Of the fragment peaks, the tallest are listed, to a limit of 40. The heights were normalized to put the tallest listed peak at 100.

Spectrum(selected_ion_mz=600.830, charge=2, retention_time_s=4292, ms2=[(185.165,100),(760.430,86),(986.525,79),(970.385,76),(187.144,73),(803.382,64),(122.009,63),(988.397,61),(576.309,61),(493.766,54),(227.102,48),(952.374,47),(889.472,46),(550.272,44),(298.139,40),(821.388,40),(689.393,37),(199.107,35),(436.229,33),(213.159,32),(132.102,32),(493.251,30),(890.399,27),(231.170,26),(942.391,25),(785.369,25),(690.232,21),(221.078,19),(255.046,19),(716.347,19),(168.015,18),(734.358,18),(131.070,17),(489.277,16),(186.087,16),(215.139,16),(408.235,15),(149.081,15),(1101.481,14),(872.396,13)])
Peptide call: TLPEALSSVAGR
Confidence in the match: 99%
Lower-ranked matches: -
Mods: none
Chemical formula: C51H89N15O18
Intensity explained: 33%
Backbone bonds with an ion: 6 of 11
Neutral mass: 1199.645 Da
Annotation:
- 187.144: a2
- 215.139: b2
- 298.139: internal PEA
- 489.277: y5
- 493.766: y10 2+
- 576.309: y6
- 689.393: y7
- 760.430: y8
- 889.472: y9
- 986.525: y10

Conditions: The sample was sourced from Marchantia polymorpha. Cleavage enzyme: trypsin. Instrument: Orbitrap Exploris 480; fragmentation: HCD.